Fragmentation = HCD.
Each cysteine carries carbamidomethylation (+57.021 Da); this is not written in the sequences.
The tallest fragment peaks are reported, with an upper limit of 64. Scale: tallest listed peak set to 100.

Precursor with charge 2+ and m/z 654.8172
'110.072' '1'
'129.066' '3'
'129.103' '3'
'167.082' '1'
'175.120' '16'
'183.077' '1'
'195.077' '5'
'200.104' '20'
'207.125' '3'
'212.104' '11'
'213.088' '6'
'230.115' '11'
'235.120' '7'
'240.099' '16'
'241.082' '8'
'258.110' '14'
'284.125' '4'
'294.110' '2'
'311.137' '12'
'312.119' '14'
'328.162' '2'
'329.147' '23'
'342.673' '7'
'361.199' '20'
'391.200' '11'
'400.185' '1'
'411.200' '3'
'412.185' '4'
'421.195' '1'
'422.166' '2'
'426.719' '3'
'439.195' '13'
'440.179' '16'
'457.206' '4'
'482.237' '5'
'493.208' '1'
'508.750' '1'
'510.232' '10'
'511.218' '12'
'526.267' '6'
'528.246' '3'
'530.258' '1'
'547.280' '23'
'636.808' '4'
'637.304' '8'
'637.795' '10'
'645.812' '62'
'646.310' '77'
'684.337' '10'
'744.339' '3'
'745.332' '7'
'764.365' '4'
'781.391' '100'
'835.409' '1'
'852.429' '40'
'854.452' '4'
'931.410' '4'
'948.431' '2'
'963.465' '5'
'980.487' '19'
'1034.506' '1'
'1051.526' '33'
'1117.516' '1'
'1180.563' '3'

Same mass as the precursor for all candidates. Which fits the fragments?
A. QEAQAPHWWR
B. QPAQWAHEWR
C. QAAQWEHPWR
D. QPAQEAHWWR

Best fit: A
How many b and y ions does each candidate match? 17 for A, 4 for B, 5 for C and 6 for D.

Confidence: confident
Peak identities: 110.072 is immonium H, 175.120 is y1, 200.104 is internal-AQ, 207.125 is internal-PH-CO, 230.115 is a2, 235.120 is internal-PH, 240.099 is b2-H2O, 241.082 is b2-NH3, 258.110 is b2, 311.137 is b3-H2O, 312.119 is b3-NH3, 329.147 is b3, 361.199 is y2, 391.200 is y5++, 400.185 is internal-EAQA, 426.719 is y6++, 439.195 is b4-H2O, 440.179 is b4-NH3, 457.206 is b4, 482.237 is y7-NH3++, 510.232 is b5-H2O, 511.218 is b5-NH3, 526.267 is y8++, 528.246 is b5, 530.258 is y3-NH3, 547.280 is y3, 645.812 is prec-H2O++, 646.310 is prec-NH3++, 684.337 is y4, 744.339 is b7-H2O, 745.332 is b7-NH3, 764.365 is y5-NH3, 781.391 is y5, 835.409 is y6-NH3, 852.429 is y6, 931.410 is b8-NH3, 948.431 is b8, 963.465 is y7-NH3, 980.487 is y7, 1034.506 is y8-NH3, 1051.526 is y8, 1180.563 is y9